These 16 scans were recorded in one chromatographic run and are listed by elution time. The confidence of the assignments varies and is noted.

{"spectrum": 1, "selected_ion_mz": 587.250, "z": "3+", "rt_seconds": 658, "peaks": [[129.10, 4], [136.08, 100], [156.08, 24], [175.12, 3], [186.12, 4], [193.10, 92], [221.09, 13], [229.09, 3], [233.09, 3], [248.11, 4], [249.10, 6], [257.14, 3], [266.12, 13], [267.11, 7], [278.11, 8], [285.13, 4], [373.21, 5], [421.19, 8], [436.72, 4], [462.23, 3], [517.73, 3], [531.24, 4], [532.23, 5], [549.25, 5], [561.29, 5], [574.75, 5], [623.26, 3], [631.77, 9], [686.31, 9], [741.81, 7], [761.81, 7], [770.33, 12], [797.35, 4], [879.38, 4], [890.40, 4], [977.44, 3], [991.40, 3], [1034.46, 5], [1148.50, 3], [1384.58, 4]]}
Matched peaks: Y immonium 136.08, y1 156.08, a2 193.10, b2 221.09, int NN 229.09, y2-18 266.12, y2-17 267.11, b3 278.11, y3 421.19, y8^2 517.73, y4-18 531.24, y4-17 532.23, y4 549.25, y9^2 574.75, y10-17^2 623.26, y10^2 631.77, y5 686.31, y12^2 741.81, y13-17^2 761.81, y13^2 770.33, y6-17 797.35, y7 977.44, y8 1034.46, y9 1148.50
ID: GYGGYNNGYQHQHQH, 0.99
Bond coverage: 10 of 14

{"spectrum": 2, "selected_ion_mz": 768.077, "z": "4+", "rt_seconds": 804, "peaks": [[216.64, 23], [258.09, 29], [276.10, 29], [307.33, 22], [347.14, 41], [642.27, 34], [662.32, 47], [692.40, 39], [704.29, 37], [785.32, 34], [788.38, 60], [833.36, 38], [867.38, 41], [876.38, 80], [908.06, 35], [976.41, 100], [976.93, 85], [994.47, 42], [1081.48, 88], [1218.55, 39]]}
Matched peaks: b3-18 258.09, b3 276.10, b4 347.14, y6 662.32, y8-17 833.36, y18-18^2 867.38, y18^2 876.38, y27^3 908.06, y20^2 976.41, y10 994.47, y11 1081.48, y12 1218.55
ID: MSGAPQN(deam)GNMQAESSSNASHSGSTSSQSGQR via the M+1 peak, 0.45 or MSGAPQNGNMQAESSSNASHSGSTSSQSGQR via the M+2 peak, 0.25 or MSGAPQNGN(deam)MQAESSSNASHSGSTSSQSGQR via the M+1 peak, 0.10

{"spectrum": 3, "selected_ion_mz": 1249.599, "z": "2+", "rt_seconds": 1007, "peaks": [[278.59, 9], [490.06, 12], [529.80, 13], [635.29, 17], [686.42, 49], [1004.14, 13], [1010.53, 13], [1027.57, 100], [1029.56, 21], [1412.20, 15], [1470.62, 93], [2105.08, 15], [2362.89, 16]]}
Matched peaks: nothing assigned
ID: no reliable match

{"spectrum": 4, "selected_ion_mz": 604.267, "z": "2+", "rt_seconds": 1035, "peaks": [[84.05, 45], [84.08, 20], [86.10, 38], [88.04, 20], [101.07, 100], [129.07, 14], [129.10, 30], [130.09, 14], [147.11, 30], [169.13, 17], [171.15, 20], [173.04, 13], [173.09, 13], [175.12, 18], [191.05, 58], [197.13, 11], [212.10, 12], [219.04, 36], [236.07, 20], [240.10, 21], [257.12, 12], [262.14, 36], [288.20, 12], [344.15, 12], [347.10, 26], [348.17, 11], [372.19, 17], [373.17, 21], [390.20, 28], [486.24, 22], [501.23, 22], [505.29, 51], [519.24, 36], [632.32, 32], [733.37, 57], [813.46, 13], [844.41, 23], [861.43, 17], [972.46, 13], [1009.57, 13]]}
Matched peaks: E-18 immonium 84.05, K-17 immonium 84.08, L/I immonium 86.10, a1 88.04, Q immonium 101.07, y1-18 129.10, y1-17 130.09, y1 147.11, a2 191.05, b2 219.04, int QQ 257.12, y2 262.14, b3 347.10, y3-18 372.19, y3-17 373.17, y3 390.20, y8-18^2 486.24, y4-18 501.23, y4 519.24, y5 632.32, y6 733.37, y7-17 844.41, y7 861.43, y8-17 972.46
ID: DCQQTLEQDK, 0.99
Bond coverage: 8 of 9

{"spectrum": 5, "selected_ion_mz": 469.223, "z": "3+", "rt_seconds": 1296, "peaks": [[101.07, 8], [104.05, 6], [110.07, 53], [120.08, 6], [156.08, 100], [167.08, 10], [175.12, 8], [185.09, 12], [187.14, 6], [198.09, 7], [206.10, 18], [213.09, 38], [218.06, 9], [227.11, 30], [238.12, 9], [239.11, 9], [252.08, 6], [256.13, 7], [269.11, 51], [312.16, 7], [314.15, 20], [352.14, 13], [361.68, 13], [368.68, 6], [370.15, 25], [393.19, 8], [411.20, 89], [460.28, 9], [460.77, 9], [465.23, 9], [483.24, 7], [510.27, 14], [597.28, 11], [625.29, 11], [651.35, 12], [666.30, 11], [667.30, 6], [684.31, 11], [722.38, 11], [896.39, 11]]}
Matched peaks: M immonium 104.05, H immonium 110.07, y1 156.08, int SP-18 167.08, int SP 185.09, y4^2 206.10, int PD 213.09, y2 227.11, int PSA-18 238.12, int HT 239.11, int PSA 256.13, b2 269.11, int PDV 312.16, y3 314.15, b3-18 352.14, y7^2 361.68, b3 370.15, y4-18 393.19, y4 411.20, b4-18 465.23, b4 483.24, y5 510.27, b5 597.28, y6 625.29, b6-18 666.30, b6 684.31, b8 896.39
ID: MHTINSPDVPSAH, 0.99
Bond coverage: 11 of 12

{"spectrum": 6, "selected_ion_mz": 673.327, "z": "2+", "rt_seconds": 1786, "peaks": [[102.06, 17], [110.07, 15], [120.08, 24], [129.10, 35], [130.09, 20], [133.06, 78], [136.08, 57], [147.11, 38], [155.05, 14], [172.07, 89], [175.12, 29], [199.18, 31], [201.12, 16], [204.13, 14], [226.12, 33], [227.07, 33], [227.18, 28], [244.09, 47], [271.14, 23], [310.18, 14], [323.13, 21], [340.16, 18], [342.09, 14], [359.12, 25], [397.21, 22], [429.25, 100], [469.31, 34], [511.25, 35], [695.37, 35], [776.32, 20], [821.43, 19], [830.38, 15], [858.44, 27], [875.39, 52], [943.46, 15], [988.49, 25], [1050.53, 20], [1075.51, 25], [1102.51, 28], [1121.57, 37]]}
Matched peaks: E immonium 102.06, y1-18 129.10, y1-17 130.09, y1 147.11, b2-17 155.05, b2 172.07, y2 204.13, b3 271.14, b4-18 340.16, y4 429.25, y7 776.32, y8 875.39, y10 1075.51
ID: GNVSIVECDPQGK, 0.99
Bond coverage: 7 of 12

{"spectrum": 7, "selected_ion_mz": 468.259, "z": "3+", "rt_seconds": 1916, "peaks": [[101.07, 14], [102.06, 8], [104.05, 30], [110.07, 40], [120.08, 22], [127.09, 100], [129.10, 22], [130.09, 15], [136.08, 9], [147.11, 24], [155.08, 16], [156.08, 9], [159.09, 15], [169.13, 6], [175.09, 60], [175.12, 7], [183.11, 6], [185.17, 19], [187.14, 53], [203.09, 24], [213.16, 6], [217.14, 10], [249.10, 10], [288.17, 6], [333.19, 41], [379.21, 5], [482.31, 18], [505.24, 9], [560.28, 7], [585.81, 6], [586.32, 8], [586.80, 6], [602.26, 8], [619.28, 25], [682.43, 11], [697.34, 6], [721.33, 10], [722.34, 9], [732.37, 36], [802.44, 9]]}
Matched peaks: Q immonium 101.07, E immonium 102.06, H immonium 110.07, F immonium 120.08, y1-18 129.10, y1-17 130.09, y1 147.11, a2 187.14, b5-18^2 288.17, int IQH 379.21, y4 560.28, y9-18^2 585.81, y9-18^2+i 586.32, y5 697.34
ID: TIQHLIHHFEK, 0.80

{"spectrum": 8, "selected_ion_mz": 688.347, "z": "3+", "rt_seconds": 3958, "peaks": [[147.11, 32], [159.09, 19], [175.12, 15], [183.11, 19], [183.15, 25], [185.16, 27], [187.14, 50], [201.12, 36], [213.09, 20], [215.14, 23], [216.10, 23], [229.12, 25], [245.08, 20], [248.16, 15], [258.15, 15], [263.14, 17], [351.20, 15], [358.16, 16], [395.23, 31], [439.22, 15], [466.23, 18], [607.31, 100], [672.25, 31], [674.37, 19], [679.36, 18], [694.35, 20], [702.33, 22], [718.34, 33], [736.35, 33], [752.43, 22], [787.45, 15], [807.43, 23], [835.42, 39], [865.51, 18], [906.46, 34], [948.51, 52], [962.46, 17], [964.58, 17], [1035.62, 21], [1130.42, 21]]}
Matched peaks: y1 147.11, y2 248.16, int GTV 258.15, y3 395.23, y5 607.31, y6-18 718.34, y6 736.35, y7 835.42, y8 948.51
ID: GGSC(cam)AVDPLGTVLVEPDFTK via the M+1 peak, 0.90
Bond coverage: 7 of 19

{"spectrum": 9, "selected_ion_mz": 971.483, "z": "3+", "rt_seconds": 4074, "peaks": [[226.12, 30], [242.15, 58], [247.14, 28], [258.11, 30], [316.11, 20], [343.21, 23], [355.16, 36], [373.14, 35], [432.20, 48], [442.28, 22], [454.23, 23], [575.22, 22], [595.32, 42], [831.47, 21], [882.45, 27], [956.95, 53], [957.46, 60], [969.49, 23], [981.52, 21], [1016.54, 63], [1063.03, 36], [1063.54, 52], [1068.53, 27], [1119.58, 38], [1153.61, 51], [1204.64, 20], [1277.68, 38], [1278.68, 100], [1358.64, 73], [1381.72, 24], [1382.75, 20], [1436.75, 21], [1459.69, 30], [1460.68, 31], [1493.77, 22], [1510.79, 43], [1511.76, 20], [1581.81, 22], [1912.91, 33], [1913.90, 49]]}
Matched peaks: int GEA 258.11, y3 343.21, int ADGE 373.14, y4 442.28, b6 575.22, y7 831.47, y9 1016.54, y19^2 1063.03, y19^2+i 1063.54, y20^2 1119.58, y10 1153.61, y22^2 1204.64, y12 1381.72
ID: MADGEAVISTVNNVEEVHGQLFEVAPR via the M+1 peak, 0.90
Bond coverage: 10 of 26

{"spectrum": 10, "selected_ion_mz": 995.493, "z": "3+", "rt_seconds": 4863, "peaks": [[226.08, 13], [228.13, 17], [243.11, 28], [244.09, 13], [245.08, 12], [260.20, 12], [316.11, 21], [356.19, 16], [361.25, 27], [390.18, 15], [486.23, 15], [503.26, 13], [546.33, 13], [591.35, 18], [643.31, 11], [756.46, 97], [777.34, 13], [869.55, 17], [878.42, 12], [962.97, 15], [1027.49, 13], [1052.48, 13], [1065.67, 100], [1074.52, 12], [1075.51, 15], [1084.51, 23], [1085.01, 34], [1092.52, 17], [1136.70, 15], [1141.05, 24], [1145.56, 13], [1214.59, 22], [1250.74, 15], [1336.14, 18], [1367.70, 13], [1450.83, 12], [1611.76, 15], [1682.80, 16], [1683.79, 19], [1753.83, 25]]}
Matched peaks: y2 260.20, int DEA 316.11, int INQ 356.19, y3 361.25, int NQF 390.18, int INQF 503.26, y5 591.35, y9-18 1074.52, y9-17 1075.51, y19^2 1084.51, y19^2+i 1085.01, y9 1092.52, y20^2 1141.05, y21^2 1214.59, y11 1367.70, y13 1611.76, y14 1682.80, y15 1753.83
ID: TVINQFLDEAVAAEDFKQEEDMVTLK via the M+1 peak, 0.70 or TVIN(deam)QFLDEAVAAEDFKQEEDMVTLK, 0.15 or TVINQ(deam)FLDEAVAAEDFKQEEDMVTLK, 0.05

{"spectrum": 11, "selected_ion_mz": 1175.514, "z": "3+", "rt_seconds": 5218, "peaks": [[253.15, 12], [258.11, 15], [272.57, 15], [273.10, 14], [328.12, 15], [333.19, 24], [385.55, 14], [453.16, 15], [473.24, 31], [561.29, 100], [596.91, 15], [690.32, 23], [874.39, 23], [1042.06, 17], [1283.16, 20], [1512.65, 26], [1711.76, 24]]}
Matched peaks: int EQ 258.11, y2 333.19, int PFID 473.24, y4 561.29, y5 690.32, y11 1512.65, y13 1711.76
ID: QNSEEYAPFIDEGMTVAQYC(cam)EQEIEPMWK via the M+2 peak, 0.50 or QN(deam)SEEYAPFIDEGMTVAQYC(cam)EQEIEPMWK via the M+1 peak, 0.05

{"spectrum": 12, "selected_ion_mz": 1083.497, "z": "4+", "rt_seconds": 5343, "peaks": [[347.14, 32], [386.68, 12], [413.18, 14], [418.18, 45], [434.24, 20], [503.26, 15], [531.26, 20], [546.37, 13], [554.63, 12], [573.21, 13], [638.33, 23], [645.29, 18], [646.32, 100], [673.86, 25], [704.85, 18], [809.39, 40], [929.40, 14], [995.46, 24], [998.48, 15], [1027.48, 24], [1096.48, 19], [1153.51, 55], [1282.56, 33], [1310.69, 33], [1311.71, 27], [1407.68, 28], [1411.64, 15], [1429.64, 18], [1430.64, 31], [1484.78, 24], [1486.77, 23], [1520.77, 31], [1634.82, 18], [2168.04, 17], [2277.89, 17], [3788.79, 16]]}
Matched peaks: b3 347.14, int PEW 413.18, b4 418.18, y3 434.24, a5 503.26, b5 531.26, int PEWC(cam) 573.21, y5 646.32, y6 809.39, y8 995.46, y10 1153.51, y11 1282.56, y12-18 1411.64, y12 1429.64, y12+i 1430.64
ID: SC(cam)VALNPVVNIATMHDITDIPEWC(cam)YFEGTGEYPDWTK via the M+2 peak, 0.35 or SC(cam)VALN(deam)PVVNIATMHDITDIPEWC(cam)YFEGTGEYPDWTK via the M+1 peak, 0.25 or SC(cam)VALNPVVN(deam)IATMHDITDIPEWC(cam)YFEGTGEYPDWTK via the M+1 peak, 0.25

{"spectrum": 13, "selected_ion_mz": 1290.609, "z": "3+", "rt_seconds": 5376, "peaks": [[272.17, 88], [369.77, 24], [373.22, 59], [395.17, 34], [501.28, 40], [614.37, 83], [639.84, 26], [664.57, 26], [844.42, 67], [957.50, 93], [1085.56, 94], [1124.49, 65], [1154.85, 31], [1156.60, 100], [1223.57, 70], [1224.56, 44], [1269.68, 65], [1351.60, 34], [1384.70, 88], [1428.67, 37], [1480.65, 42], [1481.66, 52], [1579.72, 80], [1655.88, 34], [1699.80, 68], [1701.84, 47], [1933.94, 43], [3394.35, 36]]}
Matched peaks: y2 272.17, y3 373.22, b3 395.17, y4 501.28, y5 614.37, y7 844.42, y8 957.50, y9 1085.56, b10 1124.49, y10 1156.60, b11 1223.57, y11 1269.68, b12 1351.60, y12 1384.70, b13 1480.65, b13+i 1481.66, b14 1579.72, y15 1699.80, y17 1933.94
ID: EHQLEATEDAVQEVLNESFDAEDLAQLDDLQTPR via the M+1 peak, 0.95
Bond coverage: 18 of 33

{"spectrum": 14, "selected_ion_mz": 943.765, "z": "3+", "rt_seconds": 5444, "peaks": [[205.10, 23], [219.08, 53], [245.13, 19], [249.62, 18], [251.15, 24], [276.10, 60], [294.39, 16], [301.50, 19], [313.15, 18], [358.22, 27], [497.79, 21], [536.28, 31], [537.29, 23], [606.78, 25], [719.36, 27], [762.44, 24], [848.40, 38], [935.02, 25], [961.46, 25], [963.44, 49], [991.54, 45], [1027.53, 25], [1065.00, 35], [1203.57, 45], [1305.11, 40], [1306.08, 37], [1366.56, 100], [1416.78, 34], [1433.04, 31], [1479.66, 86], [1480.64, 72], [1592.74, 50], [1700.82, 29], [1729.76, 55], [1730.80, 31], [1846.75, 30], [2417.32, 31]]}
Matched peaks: int GF 205.10, b2 219.08, b3 276.10, y5 719.36, y6 848.40, y7 963.44, y20^2 1203.57, y11 1366.56, y12 1479.66, y13 1592.74, y14 1729.76
ID: SMGFN(deam)YGDILHIINSSDDEWWTAR via the M+1 peak, 0.45 or SMGFNYGDILHIINSSDDEWWTAR via the M+2 peak, 0.40

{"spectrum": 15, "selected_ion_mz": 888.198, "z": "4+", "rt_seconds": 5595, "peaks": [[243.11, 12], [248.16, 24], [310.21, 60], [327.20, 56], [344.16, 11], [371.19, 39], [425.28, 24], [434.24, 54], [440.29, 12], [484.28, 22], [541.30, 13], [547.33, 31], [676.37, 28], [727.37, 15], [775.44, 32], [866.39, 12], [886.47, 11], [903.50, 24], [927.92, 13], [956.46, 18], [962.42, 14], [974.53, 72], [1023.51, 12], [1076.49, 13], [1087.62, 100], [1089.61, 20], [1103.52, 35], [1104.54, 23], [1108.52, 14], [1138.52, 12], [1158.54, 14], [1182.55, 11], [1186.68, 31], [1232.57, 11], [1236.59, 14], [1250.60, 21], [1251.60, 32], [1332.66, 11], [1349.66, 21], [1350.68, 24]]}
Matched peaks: int NQ 243.11, y2 248.16, b3 327.20, int TNQ 344.16, y3 434.24, b4 440.29, y4 547.33, y5 676.37, b14^2 727.37, y6 775.44, y7-17 886.47, y7 903.50, y8 974.53, b10 1023.51, y9 1087.62, b22^2 1182.55, y10 1186.68, y23^2 1332.66
ID: LVNLGC(cam)ATGHPSFVMSN(deam)SFTNQVLAQVELWTK, 0.35 or LVNLGC(cam)ATGHPSFVMSNSFTN(deam)QVLAQVELWTK, 0.25 or LVNLGC(cam)ATGHPSFVMSNSFTNQVLAQVELWTK via the M+1 peak, 0.10 or LVNLGC(cam)ATGHPSFVMSNSFTNQ(deam)VLAQVELWTK, 0.10

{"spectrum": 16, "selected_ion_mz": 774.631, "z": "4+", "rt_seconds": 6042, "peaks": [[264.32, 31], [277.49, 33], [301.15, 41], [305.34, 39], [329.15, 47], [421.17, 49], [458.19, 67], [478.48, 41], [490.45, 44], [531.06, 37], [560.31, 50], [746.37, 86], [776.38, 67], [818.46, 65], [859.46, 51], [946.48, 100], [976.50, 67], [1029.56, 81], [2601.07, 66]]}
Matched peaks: int AAAS 301.15, int DAAA 329.15, b4 421.17, y6 560.31, y8 746.37, y9 859.46, y11 1029.56
ID: ASFDAAAASASSEMLDDQALIGLLADVAGDAK via the M+1 peak, 0.60

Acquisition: The sample was digested using trypsin. Fragmentation type: HCD.